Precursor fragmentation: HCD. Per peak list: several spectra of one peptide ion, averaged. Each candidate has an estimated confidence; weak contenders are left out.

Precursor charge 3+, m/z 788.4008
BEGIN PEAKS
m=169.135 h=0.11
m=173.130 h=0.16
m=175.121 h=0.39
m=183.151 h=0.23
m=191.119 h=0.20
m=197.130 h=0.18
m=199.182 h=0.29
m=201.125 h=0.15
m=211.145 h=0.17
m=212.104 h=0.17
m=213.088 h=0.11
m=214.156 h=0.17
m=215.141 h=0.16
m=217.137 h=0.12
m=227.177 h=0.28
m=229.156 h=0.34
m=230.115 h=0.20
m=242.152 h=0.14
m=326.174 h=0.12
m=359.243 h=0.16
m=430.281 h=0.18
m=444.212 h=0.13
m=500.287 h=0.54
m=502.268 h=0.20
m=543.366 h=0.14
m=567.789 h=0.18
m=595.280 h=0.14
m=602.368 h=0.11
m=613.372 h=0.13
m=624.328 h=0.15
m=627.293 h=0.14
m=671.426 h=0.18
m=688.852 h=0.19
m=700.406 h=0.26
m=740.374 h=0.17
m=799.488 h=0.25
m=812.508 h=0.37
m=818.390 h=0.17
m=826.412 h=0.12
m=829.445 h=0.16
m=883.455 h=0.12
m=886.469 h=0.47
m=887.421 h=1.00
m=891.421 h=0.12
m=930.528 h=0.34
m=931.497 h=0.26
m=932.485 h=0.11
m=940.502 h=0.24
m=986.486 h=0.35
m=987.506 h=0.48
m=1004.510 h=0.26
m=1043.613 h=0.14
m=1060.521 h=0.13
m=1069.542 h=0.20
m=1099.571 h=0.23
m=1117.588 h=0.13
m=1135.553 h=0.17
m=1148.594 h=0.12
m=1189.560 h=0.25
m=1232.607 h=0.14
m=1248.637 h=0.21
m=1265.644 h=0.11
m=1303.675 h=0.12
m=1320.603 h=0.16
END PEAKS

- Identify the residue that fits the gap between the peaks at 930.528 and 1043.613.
  Measured gap 113.085 versus residue mass 113.084: a match to leucine or isoleucine (L/I).

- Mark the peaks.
  y1+ 175.121, y3+ 359.243, y4+ 430.281, y5+ 543.366, y6+ 671.426, y7+ 799.488, y8+ 930.528, y9+ 1043.613, b7+ 818.390, b9+ 1060.521, b10+ 1189.560, b10++ 595.280, b11+ 1320.603

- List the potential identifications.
  NMSRSELIEEMLMQQLAALR, probability 0.99

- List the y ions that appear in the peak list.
  y1, y3, y4, y5, y6, y7, y8 and y9.

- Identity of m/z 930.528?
  Peak m/z 930.528 -> y8+: the last 8 residues (MQQLAALR), charge 1+.